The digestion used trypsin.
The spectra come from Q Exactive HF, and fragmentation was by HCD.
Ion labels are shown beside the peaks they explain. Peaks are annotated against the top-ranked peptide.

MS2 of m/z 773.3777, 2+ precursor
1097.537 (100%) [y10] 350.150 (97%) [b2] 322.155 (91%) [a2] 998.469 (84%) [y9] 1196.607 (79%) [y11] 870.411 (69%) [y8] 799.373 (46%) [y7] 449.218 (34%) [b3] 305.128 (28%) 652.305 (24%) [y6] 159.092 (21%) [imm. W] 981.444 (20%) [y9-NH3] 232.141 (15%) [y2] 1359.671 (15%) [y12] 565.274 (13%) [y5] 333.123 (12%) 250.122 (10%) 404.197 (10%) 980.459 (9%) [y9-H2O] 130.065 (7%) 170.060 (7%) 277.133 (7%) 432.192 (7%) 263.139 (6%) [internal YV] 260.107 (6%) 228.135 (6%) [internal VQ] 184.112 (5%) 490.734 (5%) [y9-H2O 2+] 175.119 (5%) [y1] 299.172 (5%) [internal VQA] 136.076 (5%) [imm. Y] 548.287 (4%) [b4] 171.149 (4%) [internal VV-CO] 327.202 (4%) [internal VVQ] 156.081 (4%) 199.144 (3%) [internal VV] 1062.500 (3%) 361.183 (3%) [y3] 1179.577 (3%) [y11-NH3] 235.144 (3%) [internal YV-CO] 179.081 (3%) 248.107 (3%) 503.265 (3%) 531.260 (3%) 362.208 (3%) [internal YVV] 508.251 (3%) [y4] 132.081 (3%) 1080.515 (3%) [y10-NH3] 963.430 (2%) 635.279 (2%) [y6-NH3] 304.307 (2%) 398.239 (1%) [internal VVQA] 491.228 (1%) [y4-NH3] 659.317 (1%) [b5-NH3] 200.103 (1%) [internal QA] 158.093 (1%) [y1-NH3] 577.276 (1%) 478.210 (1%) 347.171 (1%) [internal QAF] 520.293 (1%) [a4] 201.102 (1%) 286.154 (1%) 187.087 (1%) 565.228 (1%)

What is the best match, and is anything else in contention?
WYVVQAFSGFEGR
P(correct): 0.99

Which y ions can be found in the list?
y1, y2, y3, y4, y5, y6, y7, y8, y9, y10, y11 and y12.